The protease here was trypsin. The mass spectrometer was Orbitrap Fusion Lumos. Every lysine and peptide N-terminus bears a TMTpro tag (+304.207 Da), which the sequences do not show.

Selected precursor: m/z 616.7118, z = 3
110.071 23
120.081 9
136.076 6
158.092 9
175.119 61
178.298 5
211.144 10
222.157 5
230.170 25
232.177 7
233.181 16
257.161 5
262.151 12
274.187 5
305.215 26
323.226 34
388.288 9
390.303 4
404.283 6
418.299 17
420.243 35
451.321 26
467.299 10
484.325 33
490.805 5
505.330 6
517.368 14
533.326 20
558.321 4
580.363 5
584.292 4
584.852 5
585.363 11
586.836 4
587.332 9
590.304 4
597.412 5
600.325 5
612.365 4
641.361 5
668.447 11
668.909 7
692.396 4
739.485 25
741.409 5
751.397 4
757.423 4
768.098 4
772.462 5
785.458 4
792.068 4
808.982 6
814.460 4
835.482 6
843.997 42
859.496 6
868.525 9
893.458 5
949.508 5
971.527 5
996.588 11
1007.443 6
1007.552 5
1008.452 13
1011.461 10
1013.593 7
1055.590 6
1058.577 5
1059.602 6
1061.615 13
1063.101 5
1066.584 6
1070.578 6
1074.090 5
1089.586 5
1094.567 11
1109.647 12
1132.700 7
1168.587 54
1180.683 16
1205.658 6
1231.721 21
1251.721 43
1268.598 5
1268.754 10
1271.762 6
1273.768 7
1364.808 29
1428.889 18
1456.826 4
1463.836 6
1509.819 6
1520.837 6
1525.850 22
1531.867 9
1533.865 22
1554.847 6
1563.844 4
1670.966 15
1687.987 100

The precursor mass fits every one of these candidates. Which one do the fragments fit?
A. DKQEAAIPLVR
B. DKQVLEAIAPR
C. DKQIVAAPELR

Select A (DKQEAAIPLVR). Counting the matched b and y ions gives 15 for A, 6 for B and 6 for C.

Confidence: 99%
Fragment annotation: 158.09 (y1-NH3), 175.12 (y1), 257.16 (y2-NH3), 274.19 (y2), 305.22 (tag ion), 420.24 (b1), 467.30 (y4-NH3), 484.33 (y4), 490.81 (b3^2), 597.41 (y5), 668.45 (y6), 739.49 (y7), 868.53 (y8), 996.59 (y9), 1109.65 (b4), 1180.68 (b5), 1251.72 (b6), 1364.81 (b7), 1428.89 (y10)